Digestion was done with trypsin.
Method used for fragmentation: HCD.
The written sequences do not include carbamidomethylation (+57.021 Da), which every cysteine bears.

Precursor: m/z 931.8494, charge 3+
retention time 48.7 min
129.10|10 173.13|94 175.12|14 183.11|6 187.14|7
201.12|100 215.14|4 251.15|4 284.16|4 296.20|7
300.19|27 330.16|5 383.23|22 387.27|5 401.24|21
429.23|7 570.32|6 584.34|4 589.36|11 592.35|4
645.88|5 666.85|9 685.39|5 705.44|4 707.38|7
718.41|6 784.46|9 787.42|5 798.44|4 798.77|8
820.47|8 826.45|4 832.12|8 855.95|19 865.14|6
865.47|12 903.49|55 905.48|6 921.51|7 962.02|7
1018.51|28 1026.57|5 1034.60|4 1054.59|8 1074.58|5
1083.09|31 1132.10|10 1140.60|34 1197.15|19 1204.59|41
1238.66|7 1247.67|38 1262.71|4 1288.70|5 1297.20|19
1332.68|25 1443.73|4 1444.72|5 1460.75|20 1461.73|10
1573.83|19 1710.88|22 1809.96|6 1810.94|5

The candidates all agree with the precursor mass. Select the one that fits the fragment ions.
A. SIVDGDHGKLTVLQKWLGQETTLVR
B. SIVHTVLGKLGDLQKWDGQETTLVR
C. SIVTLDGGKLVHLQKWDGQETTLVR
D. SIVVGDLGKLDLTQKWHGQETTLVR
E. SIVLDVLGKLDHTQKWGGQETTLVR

SIVTLDGGKLVHLQKWDGQETTLVR, candidate C. Matches among the b and y ions: 9 for A, 16 for B, 26 for C, 10 for D and 10 for E.

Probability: 0.99
Peaks accounted for: 201.12 (b2) | 173.13 (a2) | 903.49 (y8) | 1204.59 (y10) | 1247.67 (y22++) | 1140.60 (y20++) | 1083.09 (y19++) | 1018.51 (y9) | 300.19 (b3) | 1332.68 (y11) | 383.23 (b4-H2O) | 1710.88 (y14) | 401.24 (b4) | 1460.75 (y12) | 1197.15 (y21++) | 855.95 (y14++) | 1297.20 (y23++) | 1573.83 (y13) | 175.12 (y1) | 865.47 (y23+++ isotope) | 589.36 (y5) | 1132.10 (y20-NH3++) | 666.85 (y11++) | 1054.59 (y18++) | 832.12 (y22+++) | 187.14 (int TL-CO) | 1238.66 (y22-H2O++) | 962.02 (y16++) | 429.23 (int VTLD) | 718.41 (y6) | 183.11 (b2-H2O) | 1809.96 (y15) | 865.14 (y23+++) | 905.48 (y15++) | 330.16 (int TLD) | 787.42 (y13++) | 1444.72 (y12-NH3 isotope) | 1074.58 (y19-NH3++) | 387.27 (y3) | 1443.73 (y12-NH3) | 251.15 (int HL) | 215.14 (int TL)